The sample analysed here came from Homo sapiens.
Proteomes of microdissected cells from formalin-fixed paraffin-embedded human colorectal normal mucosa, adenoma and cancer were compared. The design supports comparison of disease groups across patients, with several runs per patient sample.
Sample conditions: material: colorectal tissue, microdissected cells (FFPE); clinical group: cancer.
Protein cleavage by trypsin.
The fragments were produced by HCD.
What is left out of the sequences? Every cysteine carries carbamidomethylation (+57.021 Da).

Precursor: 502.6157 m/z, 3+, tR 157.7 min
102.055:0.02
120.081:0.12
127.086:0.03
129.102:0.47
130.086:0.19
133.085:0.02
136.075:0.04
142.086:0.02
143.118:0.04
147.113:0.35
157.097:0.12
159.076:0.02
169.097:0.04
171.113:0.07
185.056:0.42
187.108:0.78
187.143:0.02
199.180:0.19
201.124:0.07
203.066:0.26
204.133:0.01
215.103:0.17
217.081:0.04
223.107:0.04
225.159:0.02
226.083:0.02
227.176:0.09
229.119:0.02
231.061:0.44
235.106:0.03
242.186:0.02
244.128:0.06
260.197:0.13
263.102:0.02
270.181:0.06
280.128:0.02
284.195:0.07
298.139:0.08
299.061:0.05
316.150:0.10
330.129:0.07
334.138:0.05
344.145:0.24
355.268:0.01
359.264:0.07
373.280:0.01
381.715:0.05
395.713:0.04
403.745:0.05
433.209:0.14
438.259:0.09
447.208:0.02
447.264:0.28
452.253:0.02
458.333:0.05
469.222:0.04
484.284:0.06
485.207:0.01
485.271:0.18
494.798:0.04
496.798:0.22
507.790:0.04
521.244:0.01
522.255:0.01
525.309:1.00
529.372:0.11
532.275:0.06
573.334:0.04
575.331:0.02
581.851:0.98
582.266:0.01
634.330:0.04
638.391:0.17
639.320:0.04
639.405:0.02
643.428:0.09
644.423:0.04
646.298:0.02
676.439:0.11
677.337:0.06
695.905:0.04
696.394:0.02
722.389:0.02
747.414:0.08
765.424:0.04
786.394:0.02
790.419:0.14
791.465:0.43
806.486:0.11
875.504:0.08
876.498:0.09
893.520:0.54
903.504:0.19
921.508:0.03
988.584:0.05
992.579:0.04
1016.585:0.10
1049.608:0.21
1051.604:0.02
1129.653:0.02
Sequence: DDILGVSYNRLIK - firm, 99%
Calculated mass: 1504.8249 Da
Error: +0.2 ppm
Protein match: Fermitin family homolog 1 (FERMT1, Q9BQL6)
Residues: 580-592
Protein's organism: Homo sapiens
Order not fixed by the main ion series: N9-R10
What each peak is:
147.113  y1
260.197  y2
373.280  y3
187.143  y3^2
643.428  y5
806.486  y6
403.745  y6^2
893.520  y7
447.264  y7^2
992.579  y8
496.798  y8^2
1049.608  y9
525.309  y9^2
581.851  y10^2
638.391  y11^2
695.905  y12^2
231.061  b2
344.145  b3
129.102  y1-H2O
130.086  y1-NH3
242.186  y2-H2O
355.268  y3-H2O
875.504  y7-H2O
876.498  y7-NH3
438.259  y7-H2O^2
573.334  y10-NH3^2
203.066  a2
316.150  a3
143.118  int LG-CO
157.097  int GV
169.097  int VS-H2O
171.113  int LG
187.108  int VS
199.180  int IL-CO
201.124  int DI-CO
227.176  int IL
229.119  int DI
244.128  int GVS
270.181  int LGV
284.195  int ILG
521.244  int SYNR
136.075  imm(Y)